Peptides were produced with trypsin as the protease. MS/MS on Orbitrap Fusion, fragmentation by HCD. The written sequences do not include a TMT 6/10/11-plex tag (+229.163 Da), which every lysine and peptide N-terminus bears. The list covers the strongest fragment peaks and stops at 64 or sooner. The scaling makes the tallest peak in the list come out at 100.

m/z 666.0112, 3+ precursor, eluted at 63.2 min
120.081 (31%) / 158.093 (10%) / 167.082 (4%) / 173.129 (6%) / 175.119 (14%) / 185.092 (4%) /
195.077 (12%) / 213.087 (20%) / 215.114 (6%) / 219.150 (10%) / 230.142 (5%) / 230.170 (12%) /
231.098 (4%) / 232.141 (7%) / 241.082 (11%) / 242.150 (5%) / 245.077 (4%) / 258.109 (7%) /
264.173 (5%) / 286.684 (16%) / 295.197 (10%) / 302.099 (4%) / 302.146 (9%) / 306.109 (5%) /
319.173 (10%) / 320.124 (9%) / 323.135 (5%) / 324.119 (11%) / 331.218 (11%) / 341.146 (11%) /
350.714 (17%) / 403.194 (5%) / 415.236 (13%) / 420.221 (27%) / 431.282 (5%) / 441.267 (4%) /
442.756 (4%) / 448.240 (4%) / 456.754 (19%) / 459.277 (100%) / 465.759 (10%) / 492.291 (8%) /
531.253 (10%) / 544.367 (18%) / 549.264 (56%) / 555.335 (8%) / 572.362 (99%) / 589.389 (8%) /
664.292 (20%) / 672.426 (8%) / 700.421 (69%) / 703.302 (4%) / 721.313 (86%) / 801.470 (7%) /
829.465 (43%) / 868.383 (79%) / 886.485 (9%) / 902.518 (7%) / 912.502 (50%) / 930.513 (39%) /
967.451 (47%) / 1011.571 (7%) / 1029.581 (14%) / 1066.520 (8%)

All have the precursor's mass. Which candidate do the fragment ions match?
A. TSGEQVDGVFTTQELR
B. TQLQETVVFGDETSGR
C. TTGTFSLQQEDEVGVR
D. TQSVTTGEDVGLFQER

Final answer: B, TQLQETVVFGDETSGR. The b and y ion matches total 2 for A, 17 for B, 2 for C and 3 for D.

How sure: near certain, 99%
Identified fragments: 175.119: y1, 232.141: y2, 319.173: y3, 420.221: y4, 549.264: y5, 664.292: y6, 721.313: y7, 868.383: y8, 967.451: y9, 1066.520: y10, 331.218: b1, 459.277: b2, 572.362: b3, 700.421: b4, 829.465: b5, 930.513: b6, 1029.581: b7, 158.093: y1-NH3, 215.114: y2-NH3, 302.146: y3-NH3, 403.194: y4-NH3, 531.253: y5-H2O, 703.302: y7-H2O, 441.267: b2-H2O, 555.335: b3-NH3, 912.502: b6-H2O, 1011.571: b7-H2O, 431.282: a2, 544.367: a3, 672.426: a4, 801.470: a5, 902.518: a6, 213.087: internal ET-H2O, 231.098: internal ET, 242.150: internal QL, 245.077: internal DE, 258.109: internal QE, 302.099: internal GDE, 320.124: internal FGD, 120.081: imm(F), 230.170: cleaved tag